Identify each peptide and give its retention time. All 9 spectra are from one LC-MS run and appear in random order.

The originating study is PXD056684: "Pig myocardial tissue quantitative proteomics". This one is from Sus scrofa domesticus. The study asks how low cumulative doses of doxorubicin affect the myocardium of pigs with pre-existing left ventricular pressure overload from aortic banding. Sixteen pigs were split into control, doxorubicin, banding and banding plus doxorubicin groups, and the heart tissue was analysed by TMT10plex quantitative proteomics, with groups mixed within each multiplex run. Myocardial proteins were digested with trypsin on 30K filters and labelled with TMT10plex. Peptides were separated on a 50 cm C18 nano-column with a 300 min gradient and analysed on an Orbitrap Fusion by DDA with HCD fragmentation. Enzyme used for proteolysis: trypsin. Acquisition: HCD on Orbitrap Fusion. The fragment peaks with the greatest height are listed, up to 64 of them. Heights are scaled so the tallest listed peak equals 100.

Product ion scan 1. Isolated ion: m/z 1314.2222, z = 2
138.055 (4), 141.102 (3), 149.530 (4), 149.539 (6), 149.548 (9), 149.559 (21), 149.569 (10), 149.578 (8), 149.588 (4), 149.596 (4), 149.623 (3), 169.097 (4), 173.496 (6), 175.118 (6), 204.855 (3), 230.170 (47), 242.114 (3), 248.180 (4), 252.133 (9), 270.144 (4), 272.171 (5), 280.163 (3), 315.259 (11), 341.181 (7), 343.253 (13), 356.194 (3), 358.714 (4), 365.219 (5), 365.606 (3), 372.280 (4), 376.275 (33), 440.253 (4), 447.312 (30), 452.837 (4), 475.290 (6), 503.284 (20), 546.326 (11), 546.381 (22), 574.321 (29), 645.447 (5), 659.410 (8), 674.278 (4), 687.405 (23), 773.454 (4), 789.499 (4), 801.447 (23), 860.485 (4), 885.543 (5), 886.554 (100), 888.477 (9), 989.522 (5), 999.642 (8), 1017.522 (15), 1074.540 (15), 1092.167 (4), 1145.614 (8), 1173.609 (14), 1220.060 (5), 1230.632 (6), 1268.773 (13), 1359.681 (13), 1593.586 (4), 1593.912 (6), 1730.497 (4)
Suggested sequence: (tmt)-IC(cam)AINSEGVGEPATIPGSVVAK(tmt) (99%)
Peak labels: [(141.102, "int PA-CO"), (169.097, "int PA"), (230.170, "tag ion"), (242.114, "int PGS"), (252.133, "int PAT-H2O"), (270.144, "int PAT"), (315.259, "a1"), (341.181, "int PGSV"), (343.253, "b1"), (376.275, "y1"), (440.253, "int PGSVV"), (447.312, "y2"), (475.290, "a2"), (503.284, "b2"), (546.326, "a3"), (546.381, "y3"), (574.321, "b3"), (645.447, "y4"), (659.410, "a4"), (687.405, "b4"), (773.454, "a5"), (789.499, "y6"), (801.447, "b5"), (860.485, "a6"), (886.554, "y7"), (888.477, "b6"), (989.522, "a7"), (999.642, "y8"), (1017.522, "b7"), (1074.540, "b8"), (1145.614, "a9"), (1173.609, "b9"), (1230.632, "b10"), (1268.773, "y11"), (1359.681, "b11"), (1593.912, "y15-NH3")]
RT (min): 162.0

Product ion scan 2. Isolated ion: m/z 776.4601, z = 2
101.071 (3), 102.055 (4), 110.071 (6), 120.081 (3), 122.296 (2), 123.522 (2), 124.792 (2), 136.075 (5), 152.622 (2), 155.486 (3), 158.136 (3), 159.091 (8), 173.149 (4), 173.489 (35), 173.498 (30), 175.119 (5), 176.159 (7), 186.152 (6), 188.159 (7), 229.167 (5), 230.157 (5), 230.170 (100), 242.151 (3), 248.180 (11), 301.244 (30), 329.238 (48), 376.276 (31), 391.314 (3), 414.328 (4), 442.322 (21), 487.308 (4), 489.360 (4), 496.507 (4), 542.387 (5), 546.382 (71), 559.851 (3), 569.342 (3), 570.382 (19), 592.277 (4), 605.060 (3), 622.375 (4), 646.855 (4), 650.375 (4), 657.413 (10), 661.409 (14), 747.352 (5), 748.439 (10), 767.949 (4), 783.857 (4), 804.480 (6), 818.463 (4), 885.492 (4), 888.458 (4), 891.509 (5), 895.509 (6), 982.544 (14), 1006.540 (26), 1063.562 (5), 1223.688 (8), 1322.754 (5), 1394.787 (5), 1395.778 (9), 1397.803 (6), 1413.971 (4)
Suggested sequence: (tmt)-VLQSFSDGLK(tmt) (99%)
Peak labels: [(101.071, "Imm-Q"), (120.081, "Imm-F"), (230.170, "tag ion"), (242.151, "int LQ"), (301.244, "a1"), (329.238, "b1"), (376.276, "y1"), (414.328, "a2"), (442.322, "b2"), (489.360, "y2"), (542.387, "a3"), (546.382, "y3"), (570.382, "b3"), (657.413, "b4"), (661.409, "y4"), (748.439, "y5"), (767.949, "precursor-NH3(2+)"), (804.480, "b5"), (891.509, "b6"), (895.509, "y6"), (982.544, "y7"), (1006.540, "b7"), (1063.562, "b8"), (1223.688, "y9")]
RT (min): 142.3

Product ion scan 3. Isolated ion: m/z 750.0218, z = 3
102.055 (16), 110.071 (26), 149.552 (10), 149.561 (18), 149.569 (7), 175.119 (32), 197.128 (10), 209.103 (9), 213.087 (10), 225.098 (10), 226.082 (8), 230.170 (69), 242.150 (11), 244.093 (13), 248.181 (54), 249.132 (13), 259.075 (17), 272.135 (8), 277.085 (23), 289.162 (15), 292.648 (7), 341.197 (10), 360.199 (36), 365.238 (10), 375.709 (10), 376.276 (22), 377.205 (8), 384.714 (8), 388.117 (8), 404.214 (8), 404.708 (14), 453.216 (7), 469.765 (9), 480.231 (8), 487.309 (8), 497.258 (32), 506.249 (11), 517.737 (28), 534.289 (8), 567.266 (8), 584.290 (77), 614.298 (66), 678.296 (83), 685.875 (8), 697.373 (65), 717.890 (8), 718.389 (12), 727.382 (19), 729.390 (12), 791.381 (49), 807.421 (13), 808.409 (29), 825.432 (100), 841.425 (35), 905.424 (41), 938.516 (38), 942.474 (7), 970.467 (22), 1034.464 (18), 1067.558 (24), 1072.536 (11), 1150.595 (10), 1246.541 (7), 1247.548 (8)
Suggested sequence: (tmt)-M(ox)EGDLNEM(ox)EIQLSHANR (99%)
Peak labels: [(102.055, "Imm-E"), (110.071, "Imm-H"), (175.119, "y1"), (209.103, "int HA"), (225.098, "int SH"), (226.082, "int NE-H2O"), (230.170, "tag ion"), (242.150, "int IQ"), (244.093, "int NE"), (249.132, "y4(2+)"), (259.075, "int EM(ox)-H2O"), (272.135, "y2-NH3"), (277.085, "int EM(ox)"), (289.162, "y2"), (292.648, "y5(2+)"), (360.199, "y3"), (377.205, "b1"), (404.214, "y7-H2O(2+)"), (404.708, "y7-NH3(2+)"), (469.765, "y8(2+)"), (480.231, "y4-NH3"), (497.258, "y4"), (506.249, "b2"), (534.289, "y9(2+)"), (567.266, "y5-NH3"), (584.290, "y5"), (614.298, "b4-CH4SO"), (678.296, "b4"), (697.373, "y6"), (727.382, "b5-CH4SO"), (791.381, "b5"), (807.421, "y7-H2O"), (808.409, "y7-NH3"), (825.432, "y7"), (841.425, "b6-CH4SO"), (905.424, "b6"), (938.516, "y8"), (970.467, "b7-CH4SO"), (1034.464, "b7"), (1067.558, "y9"), (1150.595, "y10-CH4SO"), (1246.541, "b9-CH4SO"), (1247.548, "b9-CH4SO+i")]
RT (min): 69.1

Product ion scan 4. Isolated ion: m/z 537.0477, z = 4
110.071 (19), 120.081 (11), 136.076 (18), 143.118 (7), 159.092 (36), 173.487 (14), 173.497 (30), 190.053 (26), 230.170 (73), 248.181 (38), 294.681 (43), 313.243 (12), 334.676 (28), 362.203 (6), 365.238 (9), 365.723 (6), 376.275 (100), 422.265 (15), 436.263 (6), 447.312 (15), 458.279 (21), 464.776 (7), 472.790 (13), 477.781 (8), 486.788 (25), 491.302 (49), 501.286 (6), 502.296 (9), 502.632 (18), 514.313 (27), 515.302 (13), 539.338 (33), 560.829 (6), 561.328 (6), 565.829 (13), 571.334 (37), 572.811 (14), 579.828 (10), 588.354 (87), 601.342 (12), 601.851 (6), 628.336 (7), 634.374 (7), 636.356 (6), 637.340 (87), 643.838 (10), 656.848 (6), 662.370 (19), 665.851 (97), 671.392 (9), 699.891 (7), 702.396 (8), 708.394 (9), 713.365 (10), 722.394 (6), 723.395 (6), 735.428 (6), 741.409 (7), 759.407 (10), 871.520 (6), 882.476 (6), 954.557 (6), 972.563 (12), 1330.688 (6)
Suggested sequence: (tmt)-SRPTSITWDGLNPDK(tmt) (99%)
Peak labels: [(159.092, "Imm-W"), (230.170, "tag ion"), (294.681, "y3(2+)"), (376.275, "y1"), (436.263, "b6(2+)"), (477.781, "b7-H2O(2+)"), (486.788, "b7(2+)"), (491.302, "y2"), (571.334, "y3-NH3"), (579.828, "b8(2+)"), (588.354, "y3"), (628.336, "b9-H2O(2+)"), (637.340, "b9(2+)"), (656.848, "b10-H2O(2+)"), (665.851, "b10(2+)"), (702.396, "y4"), (722.394, "b11(2+)"), (741.409, "b5-NH3"), (871.520, "b6"), (954.557, "b7-H2O"), (972.563, "b7"), (1330.688, "b10")]
RT (min): 88.3

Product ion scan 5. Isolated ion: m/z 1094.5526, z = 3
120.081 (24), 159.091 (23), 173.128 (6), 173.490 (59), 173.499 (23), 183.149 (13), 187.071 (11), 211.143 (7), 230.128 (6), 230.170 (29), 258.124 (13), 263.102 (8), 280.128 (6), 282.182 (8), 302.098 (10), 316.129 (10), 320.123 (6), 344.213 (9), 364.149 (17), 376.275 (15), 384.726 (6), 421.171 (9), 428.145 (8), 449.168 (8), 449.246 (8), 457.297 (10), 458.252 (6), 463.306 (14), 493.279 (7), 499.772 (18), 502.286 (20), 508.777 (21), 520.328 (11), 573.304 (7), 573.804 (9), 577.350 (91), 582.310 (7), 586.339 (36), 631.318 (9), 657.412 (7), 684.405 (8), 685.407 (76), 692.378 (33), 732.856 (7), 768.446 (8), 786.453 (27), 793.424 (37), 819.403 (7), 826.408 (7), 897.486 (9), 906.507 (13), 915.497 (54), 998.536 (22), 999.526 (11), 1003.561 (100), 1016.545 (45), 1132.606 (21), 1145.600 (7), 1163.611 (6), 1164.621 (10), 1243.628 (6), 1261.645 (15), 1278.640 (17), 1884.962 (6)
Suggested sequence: (tmt)-NLEVTETFDGEVSLAWEEPLTDGGSK(tmt) (99%)
Peak labels: [(120.081, "Imm-F"), (159.091, "Imm-W"), (183.149, "int PL-CO"), (187.071, "int GE"), (211.143, "int PL"), (230.128, "int AW-CO"), (230.170, "tag ion"), (258.124, "int AW"), (263.102, "int FD"), (302.098, "int DGE"), (316.129, "int WE"), (320.123, "int FDG"), (344.213, "b1"), (364.149, "int TFD"), (376.275, "y1"), (421.171, "int TFDG"), (449.168, "int FDGE"), (457.297, "b2"), (463.306, "y2"), (493.279, "y8-H2O(2+)"), (502.286, "y8(2+)"), (520.328, "y3"), (577.350, "y4"), (586.339, "b3"), (657.412, "a4"), (685.407, "b4"), (692.378, "y5"), (768.446, "b5-H2O"), (786.453, "b5"), (793.424, "y6"), (897.486, "b6-H2O"), (906.507, "y7"), (915.497, "b6"), (998.536, "b7-H2O"), (999.526, "b7-NH3"), (1003.561, "y8"), (1016.545, "b7"), (1132.606, "y9"), (1145.600, "b8-H2O"), (1163.611, "b8"), (1243.628, "y10-H2O"), (1261.645, "y10"), (1278.640, "b9")]
RT (min): 311.5

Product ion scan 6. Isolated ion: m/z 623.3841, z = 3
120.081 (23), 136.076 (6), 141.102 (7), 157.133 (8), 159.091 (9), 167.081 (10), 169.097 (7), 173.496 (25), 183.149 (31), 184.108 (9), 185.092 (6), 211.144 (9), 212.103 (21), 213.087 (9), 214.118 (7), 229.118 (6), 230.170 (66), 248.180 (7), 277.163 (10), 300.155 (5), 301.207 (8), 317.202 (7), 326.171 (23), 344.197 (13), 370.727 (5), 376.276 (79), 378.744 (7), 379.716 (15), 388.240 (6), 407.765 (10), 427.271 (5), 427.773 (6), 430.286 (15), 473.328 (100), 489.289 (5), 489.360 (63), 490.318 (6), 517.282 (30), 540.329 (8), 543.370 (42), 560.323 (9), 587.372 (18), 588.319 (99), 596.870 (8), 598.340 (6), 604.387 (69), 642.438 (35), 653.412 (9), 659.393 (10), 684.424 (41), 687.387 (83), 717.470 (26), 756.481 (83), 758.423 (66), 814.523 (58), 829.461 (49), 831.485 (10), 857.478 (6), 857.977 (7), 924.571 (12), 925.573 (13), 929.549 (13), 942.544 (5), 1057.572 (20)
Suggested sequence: (tmt)-SLLVNPALFPNPK(tmt) (99%)
Peak labels: [(120.081, "Imm-F"), (230.170, "tag ion"), (317.202, "b1"), (376.276, "y1"), (430.286, "b2"), (473.328, "y2"), (543.370, "b3"), (587.372, "y3"), (642.438, "b4"), (684.424, "y4"), (756.481, "b5"), (831.485, "y5"), (924.571, "b7"), (925.573, "b7+i")]
Apparently also in the isolation window: (tmt)-ASEAVAALDPLDLK(tmt), charge 3, m/z 624.37; its peaks: b2 388.240, y2 489.360, b3 517.282, b4 588.319, y3 604.387, b5 687.387, y4 717.470, b6 758.423, y5 814.523, b7 829.461, y6 929.549, b8 942.544, b9 1057.572
RT (min): 194.5

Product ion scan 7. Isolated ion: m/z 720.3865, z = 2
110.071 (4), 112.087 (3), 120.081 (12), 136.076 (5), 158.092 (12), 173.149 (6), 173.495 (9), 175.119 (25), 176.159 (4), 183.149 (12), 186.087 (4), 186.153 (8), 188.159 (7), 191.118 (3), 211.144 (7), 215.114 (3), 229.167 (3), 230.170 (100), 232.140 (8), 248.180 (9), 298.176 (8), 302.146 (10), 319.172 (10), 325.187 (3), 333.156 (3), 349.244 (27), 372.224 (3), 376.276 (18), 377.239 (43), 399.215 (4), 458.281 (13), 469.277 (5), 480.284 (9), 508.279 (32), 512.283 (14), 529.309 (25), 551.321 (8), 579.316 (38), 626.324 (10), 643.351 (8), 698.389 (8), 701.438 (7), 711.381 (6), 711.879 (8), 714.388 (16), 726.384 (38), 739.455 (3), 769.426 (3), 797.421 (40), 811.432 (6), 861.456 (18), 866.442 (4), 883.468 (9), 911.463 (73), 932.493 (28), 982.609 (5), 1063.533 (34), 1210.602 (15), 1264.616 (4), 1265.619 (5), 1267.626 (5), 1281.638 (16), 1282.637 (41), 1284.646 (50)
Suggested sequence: (tmt)-FMAFANPLSGR (99%)
Peak labels: [(112.087, "Imm-R-NH3"), (120.081, "Imm-F"), (158.092, "y1-NH3"), (175.119, "y1"), (183.149, "int PL-CO"), (186.087, "int AN"), (211.144, "int PL"), (215.114, "y2-NH3"), (230.170, "tag ion"), (232.140, "y2"), (298.176, "int PLS"), (302.146, "y3-NH3"), (319.172, "y3"), (325.187, "int NPL"), (333.156, "int FAN"), (349.244, "a1"), (377.239, "b1"), (480.284, "a2"), (508.279, "b2"), (512.283, "y5-NH3"), (529.309, "y5"), (551.321, "a3"), (579.316, "b3"), (626.324, "y6-NH3"), (643.351, "y6"), (698.389, "a4"), (711.381, "precursor-H2O(2+)"), (711.879, "precursor-NH3(2+)"), (714.388, "y7"), (726.384, "b4"), (769.426, "a5"), (797.421, "b5"), (861.456, "y8"), (883.468, "a6"), (911.463, "b6"), (932.493, "y9"), (1063.533, "y10")]
RT (min): 171.1

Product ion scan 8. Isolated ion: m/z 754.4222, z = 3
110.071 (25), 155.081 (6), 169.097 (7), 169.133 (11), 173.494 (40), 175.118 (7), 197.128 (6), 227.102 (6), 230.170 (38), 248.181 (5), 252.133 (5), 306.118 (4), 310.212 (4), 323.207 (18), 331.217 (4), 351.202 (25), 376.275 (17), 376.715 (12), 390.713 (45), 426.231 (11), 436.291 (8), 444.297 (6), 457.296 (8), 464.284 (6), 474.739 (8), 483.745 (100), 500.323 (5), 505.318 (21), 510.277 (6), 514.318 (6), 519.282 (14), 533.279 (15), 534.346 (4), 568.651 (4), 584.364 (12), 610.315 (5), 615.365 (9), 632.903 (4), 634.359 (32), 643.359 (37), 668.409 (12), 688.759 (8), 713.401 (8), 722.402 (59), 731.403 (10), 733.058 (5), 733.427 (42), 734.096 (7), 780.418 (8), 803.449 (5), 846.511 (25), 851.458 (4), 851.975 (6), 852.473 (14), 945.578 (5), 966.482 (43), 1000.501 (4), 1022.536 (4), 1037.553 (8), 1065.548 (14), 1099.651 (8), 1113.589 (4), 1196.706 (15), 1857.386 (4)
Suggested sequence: (tmt)-AGVGEHADVPGPVIVEEK(tmt) (99%)
Peak labels: [(110.071, "Imm-H"), (155.081, "int PG"), (169.133, "int VP-CO"), (197.128, "int VP"), (230.170, "tag ion"), (252.133, "int PGP"), (310.212, "int PVI"), (351.202, "int VPGP"), (376.275, "y1"), (390.713, "b6(2+)"), (426.231, "b7(2+)"), (457.296, "b3"), (464.284, "y6-H2O(2+)"), (474.739, "b8-H2O(2+)"), (483.745, "b8(2+)"), (505.318, "y2"), (514.318, "b4"), (533.279, "b9(2+)"), (610.315, "b11(2+)"), (615.365, "a5"), (634.359, "y3"), (643.359, "b5"), (733.427, "y4"), (780.418, "b6"), (846.511, "y5"), (851.458, "b7"), (945.578, "y6"), (966.482, "b8"), (1037.553, "a9"), (1065.548, "b9"), (1099.651, "y8"), (1196.706, "y9")]
RT (min): 89.3

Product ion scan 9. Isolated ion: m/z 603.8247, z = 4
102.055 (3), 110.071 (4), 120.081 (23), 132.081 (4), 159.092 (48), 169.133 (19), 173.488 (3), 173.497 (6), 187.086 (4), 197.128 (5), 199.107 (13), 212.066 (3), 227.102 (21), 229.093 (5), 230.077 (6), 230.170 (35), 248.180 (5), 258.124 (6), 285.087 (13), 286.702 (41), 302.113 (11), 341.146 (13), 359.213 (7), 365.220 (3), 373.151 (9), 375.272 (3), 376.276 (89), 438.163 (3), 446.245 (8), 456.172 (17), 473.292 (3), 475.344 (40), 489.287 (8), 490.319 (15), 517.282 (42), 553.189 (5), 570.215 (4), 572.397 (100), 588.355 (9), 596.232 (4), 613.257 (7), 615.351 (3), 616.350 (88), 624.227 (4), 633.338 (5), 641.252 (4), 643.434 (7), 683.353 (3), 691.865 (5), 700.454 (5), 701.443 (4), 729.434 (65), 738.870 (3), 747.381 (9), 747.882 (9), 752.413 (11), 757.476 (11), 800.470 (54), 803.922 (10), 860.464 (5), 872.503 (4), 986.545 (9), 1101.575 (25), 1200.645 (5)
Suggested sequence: (tmt)-ESAVLAWDVPENDGGAPVK(tmt) (99%)
Peak labels: [(102.055, "Imm-E"), (159.092, "Imm-W"), (169.133, "int VP-CO"), (197.128, "int VP"), (199.107, "int PE-CO"), (227.102, "int PE"), (230.077, "int ND"), (230.170, "tag ion"), (258.124, "int AW"), (286.702, "y3(2+)"), (302.113, "int WD"), (341.146, "int PEN"), (359.213, "b1"), (373.151, "int AWD"), (376.276, "y1"), (446.245, "b2"), (456.172, "int PEND"), (475.344, "y2"), (489.287, "a3"), (517.282, "b3"), (570.215, "int PENDGG"), (572.397, "y3"), (588.355, "a4"), (616.350, "b4"), (643.434, "y4"), (700.454, "y5"), (701.443, "a5"), (729.434, "b5"), (757.476, "y6"), (800.470, "b6"), (872.503, "y7"), (986.545, "b7"), (1101.575, "b8"), (1200.645, "b9")]
RT (min): 161.3